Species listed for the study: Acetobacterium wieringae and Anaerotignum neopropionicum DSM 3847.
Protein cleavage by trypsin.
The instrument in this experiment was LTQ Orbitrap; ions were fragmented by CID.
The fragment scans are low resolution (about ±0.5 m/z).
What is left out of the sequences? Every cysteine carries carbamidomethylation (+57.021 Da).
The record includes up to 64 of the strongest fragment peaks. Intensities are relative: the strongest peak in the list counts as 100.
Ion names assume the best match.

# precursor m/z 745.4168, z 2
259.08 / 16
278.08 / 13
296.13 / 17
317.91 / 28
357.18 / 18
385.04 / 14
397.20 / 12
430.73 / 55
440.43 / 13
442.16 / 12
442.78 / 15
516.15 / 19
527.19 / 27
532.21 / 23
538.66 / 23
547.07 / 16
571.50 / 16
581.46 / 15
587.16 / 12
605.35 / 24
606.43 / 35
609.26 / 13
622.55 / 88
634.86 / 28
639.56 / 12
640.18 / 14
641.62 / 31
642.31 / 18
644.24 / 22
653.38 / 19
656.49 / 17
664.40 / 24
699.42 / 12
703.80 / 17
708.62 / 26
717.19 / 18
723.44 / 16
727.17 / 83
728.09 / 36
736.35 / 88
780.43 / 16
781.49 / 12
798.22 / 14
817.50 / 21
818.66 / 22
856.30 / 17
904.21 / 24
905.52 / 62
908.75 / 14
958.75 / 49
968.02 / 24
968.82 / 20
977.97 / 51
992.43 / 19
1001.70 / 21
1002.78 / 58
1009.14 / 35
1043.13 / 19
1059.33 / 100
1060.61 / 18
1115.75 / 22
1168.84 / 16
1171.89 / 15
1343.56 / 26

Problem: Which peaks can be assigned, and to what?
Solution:
958.75: y9
1059.33: y10 +T
317.91: b3 +GFL
532.21: b5 +LT
1060.61: b10
1343.56: b13 +LGI
736.35: precursor-18^2

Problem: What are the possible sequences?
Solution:
* GFLLTGNDLELGIK (very strong, 98%)